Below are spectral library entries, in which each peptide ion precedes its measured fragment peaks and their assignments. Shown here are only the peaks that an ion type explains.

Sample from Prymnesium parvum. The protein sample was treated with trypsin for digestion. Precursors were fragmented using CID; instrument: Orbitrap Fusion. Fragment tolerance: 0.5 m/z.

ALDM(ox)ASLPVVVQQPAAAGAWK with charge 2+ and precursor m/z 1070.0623
461.37 : 4 y4
518.14 : 4 b5
605.34 : 3 b6
690.38 : 3 a7
700.39 : 11 b7-18
718.33 : 14 b7
771.39 : 17 y8
896.60 : 4 b9-18
899.35 : 6 y9
914.41 : 5 b9
920.59 : 2 y18^2+
995.48 : 7 b10-18
1013.70 : 4 b10
1027.57 : 12 y10
1094.49 : 2 b11-18
1112.78 : 10 b11
1126.69 : 17 y11
1222.62 : 2 b12-18
1225.70 : 10 y12
1324.83 : 4 y13
1368.66 : 9 b13
1404.82 : 3 y14-17
1421.81 : 100 y14
1534.82 : 5 y15
1536.89 : 2 b15
1608.00 : 6 b16
1621.97 : 4 y16
1678.80 : 2 b17
ID confidence: secure

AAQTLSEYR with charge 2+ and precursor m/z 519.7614
271.16 : 4 b3
338.31 : 10 y2
372.21 : 8 b4
373.22 : 3 b4 M+1
448.68 : 20 y7^2+
450.22 : 6 y3-17
467.18 : 34 y3
485.26 : 43 b5
510.76 : 100 prec-18^2+
554.29 : 69 y4
572.34 : 7 b6
667.30 : 17 y5
701.33 : 5 b7
768.44 : 26 y6
864.40 : 3 b8
ID confidence: secure

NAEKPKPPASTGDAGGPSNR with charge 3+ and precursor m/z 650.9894
186.16 : 5 b2
315.11 : 11 b3
358.18 : 5 y3-18
467.30 : 6 b9^2+
530.30 : 8 y5
587.31 : 49 y6
588.27 : 20 y6 M+1
633.36 : 100 y14-18^2+
642.31 : 27 y14^2+
645.18 : 12 prec-18^3+
658.38 : 28 y7
659.32 : 11 y7 M+1
668.41 : 6 b6
754.91 : 13 y16^2+
773.29 : 5 y8
819.06 : 4 y17^2+
830.43 : 14 y9
831.41 : 7 y9 M+1
931.44 : 4 y10
ID confidence: secure